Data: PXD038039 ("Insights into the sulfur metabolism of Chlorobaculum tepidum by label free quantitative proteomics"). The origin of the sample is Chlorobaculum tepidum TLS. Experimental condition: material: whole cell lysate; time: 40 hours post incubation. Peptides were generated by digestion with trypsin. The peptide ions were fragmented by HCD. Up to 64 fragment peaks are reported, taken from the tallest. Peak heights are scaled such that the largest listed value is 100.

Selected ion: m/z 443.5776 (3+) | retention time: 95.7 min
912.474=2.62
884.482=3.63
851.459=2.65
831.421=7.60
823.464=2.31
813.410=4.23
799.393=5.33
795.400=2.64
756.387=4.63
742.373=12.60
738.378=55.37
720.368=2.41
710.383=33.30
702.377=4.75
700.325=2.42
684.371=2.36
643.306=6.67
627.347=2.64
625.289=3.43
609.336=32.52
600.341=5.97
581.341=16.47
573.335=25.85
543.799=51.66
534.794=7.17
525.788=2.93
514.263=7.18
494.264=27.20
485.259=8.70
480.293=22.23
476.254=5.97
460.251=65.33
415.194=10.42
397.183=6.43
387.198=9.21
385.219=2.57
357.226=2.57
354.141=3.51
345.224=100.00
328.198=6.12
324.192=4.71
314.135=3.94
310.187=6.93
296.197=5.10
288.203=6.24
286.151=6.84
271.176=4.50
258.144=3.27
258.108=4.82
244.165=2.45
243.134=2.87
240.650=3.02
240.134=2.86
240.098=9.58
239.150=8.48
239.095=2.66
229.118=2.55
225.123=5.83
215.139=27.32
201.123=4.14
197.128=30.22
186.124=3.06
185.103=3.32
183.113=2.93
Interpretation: EIVREELDGLR
Conf.: near certain, 99%
Mods: none
Formula: C56H97N17O20
Calculated mass: 1327.7096 Da
Precursor mass error: +1.0 ppm
Bonds covered: 9 of 10
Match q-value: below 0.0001
Organism: Chlorobaculum tepidum
Observed mass: 1327.711 Da
Order taken from the database: L10-R11
Fragment assignments:
ion	m/z
y2	288.203
y3	345.224
y4	460.251
y5	573.335
y6	702.377
y7	831.421
y8 2+	494.264
y9 2+	543.799
y10 2+	600.341
b2	243.134
b5	627.347
b6	756.387
y2-NH3	271.176
y3-NH3	328.198
y6-H2O	684.371
y7-H2O	813.410
y8-H2O 2+	485.259
y9-H2O 2+	534.794
b2-H2O	225.123
b3-H2O	324.192
b4-H2O	480.293
b4-H2O 2+	240.650
b5-H2O	609.336
b6-H2O	738.378
b7-H2O	851.459
a2	215.139
int LD-CO	201.123
int LD	229.118
int RE	286.151
int VRE	385.219
int REE-H2O	397.183
int REE	415.194
int VREE	514.263